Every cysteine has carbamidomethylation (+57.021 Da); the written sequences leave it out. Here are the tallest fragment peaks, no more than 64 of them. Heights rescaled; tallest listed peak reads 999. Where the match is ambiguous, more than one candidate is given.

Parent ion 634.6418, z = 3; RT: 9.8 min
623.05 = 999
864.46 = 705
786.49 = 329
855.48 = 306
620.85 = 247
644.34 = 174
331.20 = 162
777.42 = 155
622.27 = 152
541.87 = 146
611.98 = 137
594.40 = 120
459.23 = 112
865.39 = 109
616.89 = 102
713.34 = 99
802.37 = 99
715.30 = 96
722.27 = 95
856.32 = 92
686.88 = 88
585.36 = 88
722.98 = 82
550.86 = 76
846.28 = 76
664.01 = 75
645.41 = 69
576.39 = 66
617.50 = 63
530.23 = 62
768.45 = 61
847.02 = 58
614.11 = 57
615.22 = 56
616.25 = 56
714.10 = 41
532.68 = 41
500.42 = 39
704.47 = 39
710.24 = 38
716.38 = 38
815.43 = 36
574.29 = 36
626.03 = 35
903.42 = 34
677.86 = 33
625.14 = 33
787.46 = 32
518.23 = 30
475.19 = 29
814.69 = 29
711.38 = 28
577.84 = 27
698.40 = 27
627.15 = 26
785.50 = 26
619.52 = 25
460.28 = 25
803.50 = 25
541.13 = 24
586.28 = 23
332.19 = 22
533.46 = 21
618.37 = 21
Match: FDRYSASATTSANAQGVR [0.99]
Formula: C79H124N26O29
Calculated mass: 1900.9028 Da
Share of listed intensity explained: 49%
Bond coverage: 8 of 17
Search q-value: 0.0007
Order taken from the database: F1-T9, G16-V17
Peak identities:
- 331.20: y3
- 459.23: y4
- 460.28: y4 iso1
- 530.23: y5
- 585.36: b11-H2O++
- 594.40: b11++
- 620.85: b12-H2O++
- 644.34: y6
- 645.41: y6 iso1
- 686.88: b13++
- 713.34: b14-H2O++
- 715.30: y7
- 716.38: y7 iso1
- 722.27: b14++ or b6-H2O
- 777.42: b15-H2O++
- 786.49: b15++
- 802.37: y8
- 803.50: y8 iso1
- 855.48: b17-H2O++
- 864.46: b17++
- 903.42: y9

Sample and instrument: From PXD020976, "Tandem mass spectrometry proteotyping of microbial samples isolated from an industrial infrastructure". Proteins were subjected to digestion with trypsin. Analysis was carried out on LTQ Orbitrap. Fragments were measured at unit resolution, so match them within 0.5 m/z.